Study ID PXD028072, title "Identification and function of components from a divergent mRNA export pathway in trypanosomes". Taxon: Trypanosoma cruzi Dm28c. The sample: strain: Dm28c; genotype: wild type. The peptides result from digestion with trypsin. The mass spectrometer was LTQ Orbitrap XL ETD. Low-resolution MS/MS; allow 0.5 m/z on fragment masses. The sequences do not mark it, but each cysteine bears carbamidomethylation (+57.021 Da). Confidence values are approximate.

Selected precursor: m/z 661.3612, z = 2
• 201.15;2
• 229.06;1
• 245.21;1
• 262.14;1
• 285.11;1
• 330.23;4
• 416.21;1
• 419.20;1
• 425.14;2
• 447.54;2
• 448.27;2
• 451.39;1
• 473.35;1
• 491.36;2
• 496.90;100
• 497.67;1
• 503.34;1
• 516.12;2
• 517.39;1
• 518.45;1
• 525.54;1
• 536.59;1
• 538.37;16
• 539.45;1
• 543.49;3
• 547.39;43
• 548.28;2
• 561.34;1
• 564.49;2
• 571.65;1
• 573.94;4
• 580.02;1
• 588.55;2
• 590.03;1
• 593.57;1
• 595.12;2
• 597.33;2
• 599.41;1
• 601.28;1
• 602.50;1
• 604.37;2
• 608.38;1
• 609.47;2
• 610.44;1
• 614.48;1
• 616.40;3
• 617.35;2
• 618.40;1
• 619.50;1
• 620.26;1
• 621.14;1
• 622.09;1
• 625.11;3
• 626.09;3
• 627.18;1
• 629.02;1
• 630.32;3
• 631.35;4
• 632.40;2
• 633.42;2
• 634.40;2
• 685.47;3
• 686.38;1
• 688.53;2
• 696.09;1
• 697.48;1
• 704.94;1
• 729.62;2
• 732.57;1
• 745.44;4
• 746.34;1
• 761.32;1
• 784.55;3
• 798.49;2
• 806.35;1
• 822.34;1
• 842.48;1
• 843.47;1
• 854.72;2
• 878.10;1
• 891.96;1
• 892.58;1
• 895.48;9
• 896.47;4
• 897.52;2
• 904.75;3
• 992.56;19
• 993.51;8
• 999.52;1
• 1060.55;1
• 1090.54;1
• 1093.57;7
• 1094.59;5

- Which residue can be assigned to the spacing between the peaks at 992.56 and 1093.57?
  The distance between the peaks is 101.01, which fits the residue mass of threonine (T), 101.05.

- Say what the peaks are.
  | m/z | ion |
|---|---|
| 201.15 | a(2) |
| 330.23 | b(3) |
| 448.27 | y(7)++ |
| 496.90 | y(8)++ |
| 538.37 | y(4) |
| 539.45 | y(4) 13C |
| 547.39 | y(9)++ |
| 685.47 | y(5) |
| 686.38 | y(5) 13C |
| 784.55 | b(7) |
| 798.49 | y(6) |
| 895.48 | y(7) |
| 896.47 | y(7) 13C |
| 897.52 | b(8) |
| 992.56 | y(8) |
| 993.51 | y(8) 13C |
| 1093.57 | y(9) |
| 1094.59 | y(9) 13C |

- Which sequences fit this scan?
  1. DITPPLFLYSR, probability 0.99